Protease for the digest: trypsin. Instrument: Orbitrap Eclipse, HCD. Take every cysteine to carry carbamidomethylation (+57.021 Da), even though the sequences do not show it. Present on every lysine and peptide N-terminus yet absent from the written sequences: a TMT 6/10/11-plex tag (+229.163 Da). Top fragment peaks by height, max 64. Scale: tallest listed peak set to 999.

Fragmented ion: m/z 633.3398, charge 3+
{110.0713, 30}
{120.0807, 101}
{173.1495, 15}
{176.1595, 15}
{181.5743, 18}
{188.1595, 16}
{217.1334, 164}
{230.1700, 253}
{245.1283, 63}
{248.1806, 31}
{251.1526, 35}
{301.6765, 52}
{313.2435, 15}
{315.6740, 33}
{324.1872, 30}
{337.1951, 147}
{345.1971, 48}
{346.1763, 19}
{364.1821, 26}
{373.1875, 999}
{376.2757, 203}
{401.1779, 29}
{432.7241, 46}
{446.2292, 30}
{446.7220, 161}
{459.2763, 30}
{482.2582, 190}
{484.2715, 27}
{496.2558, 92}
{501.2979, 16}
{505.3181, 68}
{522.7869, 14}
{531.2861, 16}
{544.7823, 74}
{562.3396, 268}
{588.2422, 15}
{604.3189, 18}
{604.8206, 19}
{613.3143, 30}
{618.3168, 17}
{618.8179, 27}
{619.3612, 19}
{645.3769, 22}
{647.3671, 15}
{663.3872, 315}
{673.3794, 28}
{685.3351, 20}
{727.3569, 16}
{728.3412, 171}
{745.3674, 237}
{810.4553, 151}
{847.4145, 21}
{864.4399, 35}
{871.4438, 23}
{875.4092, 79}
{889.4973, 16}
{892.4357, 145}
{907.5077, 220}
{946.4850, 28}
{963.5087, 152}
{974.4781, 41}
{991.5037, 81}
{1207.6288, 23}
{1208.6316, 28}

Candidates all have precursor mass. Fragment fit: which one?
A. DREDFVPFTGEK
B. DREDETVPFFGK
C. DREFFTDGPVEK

Answer: A, DREDFVPFTGEK. Matched b and y ions: 18 for A, 7 for B and 6 for C.

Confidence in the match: secure
Fragment matches:
ion	m/z
b4++	373.1875
y4	663.3872
y3	562.3396
tag ion	230.1700
b4	745.3674
y6	907.5077
y1	376.2757
b4-NH3	728.3412
int PF-CO	217.1334
b5++	446.7220
a6	963.5087
y5	810.4553
b5	892.4357
F immonium	120.0807
b6++	496.2558
b6	991.5037
b5-NH3	875.4092
b7++	544.7823
y2	505.3181
int PF	245.1283
b1	345.1971
b6-NH3	974.4781
b2++	251.1526
a5	864.4399
b3++	315.6740
b3-NH3	613.3143
int RED	401.1779
b2-NH3	484.2715
b4-H2O++	364.1821
y4-H2O	645.3769
int PFT	346.1763
b8++	618.3168
b2	501.2979
b4-H2O	727.3569
y6-H2O	889.4973